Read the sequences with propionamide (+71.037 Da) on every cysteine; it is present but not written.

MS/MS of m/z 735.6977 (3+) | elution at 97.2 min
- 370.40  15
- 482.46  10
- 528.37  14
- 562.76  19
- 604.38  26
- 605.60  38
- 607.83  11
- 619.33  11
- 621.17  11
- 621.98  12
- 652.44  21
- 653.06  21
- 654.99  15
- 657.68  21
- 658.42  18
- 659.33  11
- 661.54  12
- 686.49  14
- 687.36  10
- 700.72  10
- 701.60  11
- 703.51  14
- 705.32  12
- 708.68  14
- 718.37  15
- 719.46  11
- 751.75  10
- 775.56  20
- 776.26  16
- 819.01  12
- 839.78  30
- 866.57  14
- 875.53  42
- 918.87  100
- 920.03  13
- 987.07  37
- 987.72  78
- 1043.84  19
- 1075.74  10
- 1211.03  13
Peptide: SNHEEEVADLLAQIQASHIT - 0.80
Precursor neutral mass: 2204.071 Da
Fragment assignments: y3 at 370.40, y5 at 528.37, b10++ at 562.76, b11++ at 619.33, b12++ at 654.99, b18+++ at 658.42, b14++ at 775.56, b15++ at 839.78, b17++ at 918.87, b18++ at 987.07, b19++ at 1043.84

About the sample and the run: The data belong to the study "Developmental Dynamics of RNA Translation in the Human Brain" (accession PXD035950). Sample species: Homo sapiens. Proteins were proteolysed with trypsin. MS2 spectra: CID, acquired on LTQ Orbitrap Velos. MS2 resolution: low (0.5 m/z tolerance).